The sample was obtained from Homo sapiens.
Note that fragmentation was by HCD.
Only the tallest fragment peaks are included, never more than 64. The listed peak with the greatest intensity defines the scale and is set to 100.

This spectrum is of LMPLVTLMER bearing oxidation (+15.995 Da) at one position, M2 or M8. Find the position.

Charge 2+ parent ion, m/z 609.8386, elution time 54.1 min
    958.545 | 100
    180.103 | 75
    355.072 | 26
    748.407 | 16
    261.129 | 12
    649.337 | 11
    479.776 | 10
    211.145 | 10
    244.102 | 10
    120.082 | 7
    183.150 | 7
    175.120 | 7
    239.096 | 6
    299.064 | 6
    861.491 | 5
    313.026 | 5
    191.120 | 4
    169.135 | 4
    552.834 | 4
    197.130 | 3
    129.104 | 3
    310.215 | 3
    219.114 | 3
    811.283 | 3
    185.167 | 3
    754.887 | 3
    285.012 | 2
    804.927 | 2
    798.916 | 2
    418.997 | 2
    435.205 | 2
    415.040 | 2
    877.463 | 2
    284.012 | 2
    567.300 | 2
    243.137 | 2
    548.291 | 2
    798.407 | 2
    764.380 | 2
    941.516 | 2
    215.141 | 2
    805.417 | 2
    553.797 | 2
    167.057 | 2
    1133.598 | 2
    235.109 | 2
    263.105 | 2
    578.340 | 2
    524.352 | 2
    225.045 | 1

What is seen for b2+ at 261.129, y6+ at 748.407 and y8+ at 958.545 fits M2 and does not fit M8. The site is M2: LM[Oxidation]PLVTLMER.

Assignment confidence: near certain, 99%
Explained peaks:
y1+: 175.120
int(PL-CO): 183.150
b2-CH4SO+: 197.130
int(PL): 211.145
int(TL): 215.141
b2+: 261.129
int(PLV): 310.215
y3+: 435.205
y8++: 479.776
y4+: 548.291
y5+: 649.337
y6+: 748.407
y7+: 861.491
y8-NH3+: 941.516
y8+: 958.545